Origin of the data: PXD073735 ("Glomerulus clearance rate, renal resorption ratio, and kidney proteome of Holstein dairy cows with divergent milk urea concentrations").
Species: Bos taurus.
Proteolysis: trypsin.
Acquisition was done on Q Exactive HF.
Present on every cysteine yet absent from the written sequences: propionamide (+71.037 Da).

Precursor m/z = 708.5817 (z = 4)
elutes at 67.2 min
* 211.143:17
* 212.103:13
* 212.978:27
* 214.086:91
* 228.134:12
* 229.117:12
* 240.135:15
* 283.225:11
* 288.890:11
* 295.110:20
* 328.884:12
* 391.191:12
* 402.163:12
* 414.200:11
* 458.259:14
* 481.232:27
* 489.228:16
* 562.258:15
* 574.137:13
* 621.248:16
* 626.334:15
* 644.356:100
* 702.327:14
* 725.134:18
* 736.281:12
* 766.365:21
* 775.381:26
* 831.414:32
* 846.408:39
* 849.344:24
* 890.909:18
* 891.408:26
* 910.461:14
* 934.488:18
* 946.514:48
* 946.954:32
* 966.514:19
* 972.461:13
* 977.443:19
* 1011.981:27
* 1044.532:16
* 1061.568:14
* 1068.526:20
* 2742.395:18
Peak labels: y_3+ +SER = 391.191 | y_5+ +DD = 621.248 | y_6+ +D = 736.281 | y_7+ +L = 849.344 | y_8+ +K = 977.443 | y_8++ = 489.228 | y_14++ = 831.414 | y_17++ +MTE = 1011.981 | y_18++ +L = 1068.526 | y_22+++ = 846.408 | b_2+ +FM(+15.99) = 295.110 | y_12-NH3++ = 702.327 | y_13-NH3++ = 766.365 | ATND internal = 402.163
Putative peptide: FM(+15.99)ATNDLMTELQKDSIKLDDDSER 0.90
Molecular formula: C117H191N31O46S2; Monoisotopic mass: 2830.3001 Da; Mass error: -0.8 ppm; Intensity explained: 29%; Cleavages seen: 9 of 23; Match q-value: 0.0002; Protein match: Cullin-associated NEDD8-dissociated protein 1 (CAND1, A7MBJ5); Location: 24-47; Neutral mass: 2830.298 Da; Residues whose order the peaks leave open: F1-M2, A3-D6, M8-E10, L11-I16, S22-R24